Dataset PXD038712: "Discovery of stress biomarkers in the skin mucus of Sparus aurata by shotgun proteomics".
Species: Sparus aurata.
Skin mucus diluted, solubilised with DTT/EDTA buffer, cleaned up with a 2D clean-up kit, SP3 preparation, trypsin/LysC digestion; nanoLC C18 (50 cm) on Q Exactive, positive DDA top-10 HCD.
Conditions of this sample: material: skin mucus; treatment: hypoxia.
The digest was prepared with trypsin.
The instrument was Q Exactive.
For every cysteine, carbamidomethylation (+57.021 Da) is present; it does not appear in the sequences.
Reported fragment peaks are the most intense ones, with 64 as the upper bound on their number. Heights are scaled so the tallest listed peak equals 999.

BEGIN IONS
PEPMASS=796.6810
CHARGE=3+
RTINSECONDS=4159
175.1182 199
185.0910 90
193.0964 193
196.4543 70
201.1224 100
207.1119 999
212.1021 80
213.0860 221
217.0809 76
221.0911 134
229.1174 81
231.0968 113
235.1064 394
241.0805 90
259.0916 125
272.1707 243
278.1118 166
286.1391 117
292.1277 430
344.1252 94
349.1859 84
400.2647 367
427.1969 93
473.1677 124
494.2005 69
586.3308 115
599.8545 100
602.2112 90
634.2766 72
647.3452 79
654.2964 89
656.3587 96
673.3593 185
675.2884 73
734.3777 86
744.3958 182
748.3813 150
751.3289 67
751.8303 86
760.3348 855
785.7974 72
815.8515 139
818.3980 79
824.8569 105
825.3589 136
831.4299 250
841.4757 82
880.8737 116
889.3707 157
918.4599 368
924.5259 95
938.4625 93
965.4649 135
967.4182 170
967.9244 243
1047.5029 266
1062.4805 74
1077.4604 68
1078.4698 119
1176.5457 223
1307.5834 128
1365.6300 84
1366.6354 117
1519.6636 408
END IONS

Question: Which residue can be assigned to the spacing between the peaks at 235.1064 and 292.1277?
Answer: Spacing 57.0213 -> glycine (G), residue mass 57.0215.

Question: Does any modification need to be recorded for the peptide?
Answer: No.

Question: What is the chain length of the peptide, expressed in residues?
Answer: Number of residues: 22.

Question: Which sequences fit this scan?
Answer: SFGYGVEEPDMEESSASADKPR
Confidence: 99%

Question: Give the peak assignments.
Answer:
ion	m/z
y1	175.1182
int(PD-CO)	185.0910
int(GY-CO)	193.0964
int(VE-CO)	201.1224
a2	207.1119
int(PD)	213.0860
int(ES)	217.0809
int(GY)	221.0911
int(VE)	229.1174
int(EE-CO)	231.0968
b2	235.1064
int(EE-H2O)	241.0805
int(EE)	259.0916
y2	272.1707
int(GYG)	278.1118
int(GVE)	286.1391
b3	292.1277
int(PDM)	344.1252
y3	400.2647
int(EPDM)	473.1677
b5-H2O	494.2005
y5	586.3308
int(PDMEE)	602.2112
y12++	654.2964
y6	673.3593
y7	744.3958
y14-H2O++	751.3289
y14-H2O++ M+1	751.8303
y14++	760.3348
y15-H2O++	815.8515
y15++	824.8569
y15++ M+1	825.3589
y8	831.4299
y16++	889.3707
y9	918.4599
y18++	967.4182
y18++ M+1	967.9244
y10	1047.5029
y20++	1077.4604
y11	1176.5457
y12	1307.5834
y14	1519.6636

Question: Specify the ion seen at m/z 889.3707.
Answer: Ion y16++ is the peak at m/z 889.3707: the last 16 residues (EEPDMEESSASADKPR), charge 2+.

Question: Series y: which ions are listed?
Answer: y1, y2, y3, y5, y6, y7, y8, y9, y10, y11, y12, y14, y15, y16, y18 and y20.

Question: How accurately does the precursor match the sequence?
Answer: Error in ppm: -0.5 (calculated m/z 796.6814).